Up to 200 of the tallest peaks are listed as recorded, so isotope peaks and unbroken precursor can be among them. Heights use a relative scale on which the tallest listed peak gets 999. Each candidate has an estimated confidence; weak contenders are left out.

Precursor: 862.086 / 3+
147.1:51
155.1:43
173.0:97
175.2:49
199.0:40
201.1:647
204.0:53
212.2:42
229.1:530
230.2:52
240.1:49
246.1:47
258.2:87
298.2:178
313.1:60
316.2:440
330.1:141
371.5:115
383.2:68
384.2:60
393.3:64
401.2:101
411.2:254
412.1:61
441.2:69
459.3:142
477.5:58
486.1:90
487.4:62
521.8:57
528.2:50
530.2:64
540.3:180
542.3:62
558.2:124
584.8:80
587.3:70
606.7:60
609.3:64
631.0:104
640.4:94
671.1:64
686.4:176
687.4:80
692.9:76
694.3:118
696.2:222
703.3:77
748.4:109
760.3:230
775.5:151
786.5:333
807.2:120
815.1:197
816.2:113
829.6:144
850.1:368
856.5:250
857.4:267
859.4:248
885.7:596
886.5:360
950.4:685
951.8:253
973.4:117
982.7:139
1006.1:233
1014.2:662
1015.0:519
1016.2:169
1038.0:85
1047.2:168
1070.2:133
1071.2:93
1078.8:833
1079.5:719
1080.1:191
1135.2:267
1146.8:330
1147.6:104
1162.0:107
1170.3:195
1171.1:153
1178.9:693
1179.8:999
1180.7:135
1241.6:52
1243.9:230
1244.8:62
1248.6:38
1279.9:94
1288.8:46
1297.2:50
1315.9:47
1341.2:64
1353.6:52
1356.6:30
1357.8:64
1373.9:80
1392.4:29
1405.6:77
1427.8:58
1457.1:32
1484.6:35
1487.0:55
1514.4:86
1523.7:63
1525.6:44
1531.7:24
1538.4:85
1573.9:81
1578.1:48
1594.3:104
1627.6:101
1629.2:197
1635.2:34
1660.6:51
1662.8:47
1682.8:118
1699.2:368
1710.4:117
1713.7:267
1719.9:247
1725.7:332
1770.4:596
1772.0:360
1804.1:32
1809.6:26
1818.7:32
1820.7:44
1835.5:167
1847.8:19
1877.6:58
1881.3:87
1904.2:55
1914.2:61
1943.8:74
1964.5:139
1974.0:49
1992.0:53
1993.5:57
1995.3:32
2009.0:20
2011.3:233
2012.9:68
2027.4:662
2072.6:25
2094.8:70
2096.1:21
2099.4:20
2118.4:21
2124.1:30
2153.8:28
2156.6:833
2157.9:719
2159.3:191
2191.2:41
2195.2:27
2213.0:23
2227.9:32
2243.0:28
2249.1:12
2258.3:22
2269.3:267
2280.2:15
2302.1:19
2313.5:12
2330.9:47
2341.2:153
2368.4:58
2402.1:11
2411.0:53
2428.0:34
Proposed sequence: VESLEQEAANERQQLVETHM[+15.9949]AR - 0.99
Mods: oxidation on M20; Chemical formula: C105H174N34O40S; Calculated mass: 2583.2347 Da; Share of listed intensity explained: 35%; From protein: Amyloid-beta precursor protein (APP, P05067); Protein positions: 439-460; Neutral mass: 2583.236 Da; Order not shown by the fragments: A9-E11, E17-H19
What each peak is:
y1: 175.2
a2: 201.1
b2: 229.1
y2: 246.1
b3-H2O: 298.2
b3: 316.2
y3: 393.3
b4-H2O: 411.2
b4-H2O iso1: 412.1
b5-H2O: 540.3
b5: 558.2
b6: 686.4
b6 iso1: 687.4
y11^2: 692.9
y6: 760.3
y20^3: 786.5
b14^2: 807.2
y21^3: 829.6
y14^2: 850.1
precursor-H2O^3: 856.5
y7: 859.4
y15^2: 885.7
y16^2: 950.4
y17^2: 1014.2
y18^2: 1078.8
y19^2: 1135.2
b20^2: 1170.3
y20^2: 1178.9
b12: 1356.6
b13: 1484.6
b15: 1725.7
y19: 2269.3

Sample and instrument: This sample is of Homo sapiens origin. Sample details: material: recombinant APP751 protein, in vitro kinase reaction; treatment: LRRK2 wild-type full-length kinase assay; extract: in-gel digest (SDS-PAGE). The protease here was trypsin. Data acquired on Orbitrap Fusion. Low-resolution MS/MS; allow 0.5 m/z on fragment masses.